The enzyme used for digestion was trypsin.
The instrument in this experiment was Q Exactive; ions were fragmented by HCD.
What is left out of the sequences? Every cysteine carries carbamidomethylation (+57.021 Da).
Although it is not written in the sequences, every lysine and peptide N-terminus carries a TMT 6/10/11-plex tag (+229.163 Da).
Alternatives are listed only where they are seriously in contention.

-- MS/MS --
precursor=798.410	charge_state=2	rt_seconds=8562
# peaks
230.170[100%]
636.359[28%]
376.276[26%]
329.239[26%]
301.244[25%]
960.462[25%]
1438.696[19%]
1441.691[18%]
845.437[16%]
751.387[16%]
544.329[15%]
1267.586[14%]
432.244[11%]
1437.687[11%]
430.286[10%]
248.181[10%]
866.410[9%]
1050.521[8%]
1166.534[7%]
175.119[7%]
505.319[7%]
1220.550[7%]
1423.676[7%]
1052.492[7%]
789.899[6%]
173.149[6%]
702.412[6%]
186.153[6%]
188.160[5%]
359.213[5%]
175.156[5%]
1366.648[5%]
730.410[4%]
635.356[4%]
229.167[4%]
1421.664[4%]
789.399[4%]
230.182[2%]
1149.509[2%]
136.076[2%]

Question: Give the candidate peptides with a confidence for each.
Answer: VTNWDDMEK, secure

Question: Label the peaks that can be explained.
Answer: y_1 = 376.276, y_2 = 505.319, y_3 = 636.359, y_4 = 751.387, y_5 = 866.410, y_6 = 1052.492, y_7 = 1166.534, y_8 = 1267.586, b_1 = 329.239, b_2 = 430.286, b_3 = 544.329, b_4 = 730.410, b_5 = 845.437, b_6 = 960.462, b_8 = 1220.550, y_7-NH3 = 1149.509, a_1 = 301.244, a_4 = 702.412, prec-H2O++ = 789.399, prec-NH3++ = 789.899, tag ion = 230.170

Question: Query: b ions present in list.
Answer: b1, b2, b3, b4, b5, b6 and b8.

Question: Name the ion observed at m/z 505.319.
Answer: At m/z 505.319: y_2, corresponding to the last 2 residues (EK), charge 1+.

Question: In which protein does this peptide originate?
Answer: Actin, cytoplasmic 2 (ACTG1, P63261), residues 76 to 84; it is shared, with other genes numbering 2.